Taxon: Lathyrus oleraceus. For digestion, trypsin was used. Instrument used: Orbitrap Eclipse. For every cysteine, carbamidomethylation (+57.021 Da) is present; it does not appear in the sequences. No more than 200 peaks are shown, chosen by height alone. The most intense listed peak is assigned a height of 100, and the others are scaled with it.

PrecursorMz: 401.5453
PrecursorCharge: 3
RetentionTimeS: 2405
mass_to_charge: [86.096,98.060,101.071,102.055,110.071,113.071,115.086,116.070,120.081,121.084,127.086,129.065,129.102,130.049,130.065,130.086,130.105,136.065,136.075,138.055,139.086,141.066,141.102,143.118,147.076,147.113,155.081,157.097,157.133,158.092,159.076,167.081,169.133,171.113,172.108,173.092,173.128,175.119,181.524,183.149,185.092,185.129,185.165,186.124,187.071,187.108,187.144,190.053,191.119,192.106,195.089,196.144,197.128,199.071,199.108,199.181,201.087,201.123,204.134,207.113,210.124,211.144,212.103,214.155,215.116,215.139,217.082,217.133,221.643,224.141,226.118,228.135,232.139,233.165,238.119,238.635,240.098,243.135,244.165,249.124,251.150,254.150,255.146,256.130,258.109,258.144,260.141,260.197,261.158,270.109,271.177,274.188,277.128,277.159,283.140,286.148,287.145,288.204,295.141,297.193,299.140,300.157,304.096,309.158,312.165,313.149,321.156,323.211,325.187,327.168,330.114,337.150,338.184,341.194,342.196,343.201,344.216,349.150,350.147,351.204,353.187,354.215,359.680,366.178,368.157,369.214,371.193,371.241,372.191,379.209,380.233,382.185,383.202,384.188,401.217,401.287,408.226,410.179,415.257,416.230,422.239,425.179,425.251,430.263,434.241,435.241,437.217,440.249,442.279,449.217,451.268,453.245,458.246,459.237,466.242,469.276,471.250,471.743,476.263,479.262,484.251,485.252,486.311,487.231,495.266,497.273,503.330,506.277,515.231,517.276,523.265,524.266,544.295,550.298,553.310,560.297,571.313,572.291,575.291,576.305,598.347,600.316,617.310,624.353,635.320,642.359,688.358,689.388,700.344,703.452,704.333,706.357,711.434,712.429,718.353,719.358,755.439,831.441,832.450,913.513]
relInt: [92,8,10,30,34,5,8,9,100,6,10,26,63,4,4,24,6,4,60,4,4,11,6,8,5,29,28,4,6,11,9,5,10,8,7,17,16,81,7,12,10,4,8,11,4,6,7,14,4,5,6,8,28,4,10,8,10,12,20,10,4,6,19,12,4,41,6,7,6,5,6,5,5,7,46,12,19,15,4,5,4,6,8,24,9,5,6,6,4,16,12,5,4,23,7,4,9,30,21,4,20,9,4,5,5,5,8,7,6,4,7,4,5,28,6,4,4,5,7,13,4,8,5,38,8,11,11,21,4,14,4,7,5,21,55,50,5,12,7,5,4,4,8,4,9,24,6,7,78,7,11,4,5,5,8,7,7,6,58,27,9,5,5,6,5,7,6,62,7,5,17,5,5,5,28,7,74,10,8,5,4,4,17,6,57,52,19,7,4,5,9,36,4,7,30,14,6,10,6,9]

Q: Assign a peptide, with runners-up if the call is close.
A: AGPGTIAEAM[Oxidation]IR
Match confidence: 99%

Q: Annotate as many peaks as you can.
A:
- immonium L/I, 86.096
- a2, 101.071
- immonium E, 102.055
- b2, 129.065
- y1-NH3, 158.092
- y1, 175.119
- internal GPG, 212.103
- b3, 226.118
- internal PGT-H2O, 238.119
- a4, 255.146
- internal PGT, 256.130
- y2-NH3, 271.177
- b4, 283.140
- y2, 288.204
- y5-H2O++, 309.158
- internal GPGT, 313.149
- internal GTIA, 343.201
- b5-H2O, 366.178
- internal PGTI, 369.214
- y3-CH4SO, 371.241
- b5, 384.188
- y3, 435.241
- internal PGTIA, 440.249
- y4-CH4SO, 442.279
- a6, 469.276
- b6-H2O, 479.262
- b6, 497.273
- y4, 506.277
- b7-H2O, 550.298
- y5-H2O, 617.310
- y5, 635.320
- y6-CH4SO, 642.359
- y6, 706.357
- y7-CH4SO, 755.439
- y9-CH4SO, 913.513

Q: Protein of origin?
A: monogalactosyldiacylglycerol synthase (KIW84_060695, A0A9D4W2X5, Pisum sativum), residues 431 to 442.

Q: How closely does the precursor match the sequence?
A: By calculation the m/z is 401.5448, which means an error of +1.3 ppm.

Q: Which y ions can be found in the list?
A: y1, y2, y3, y4, y5 and y6.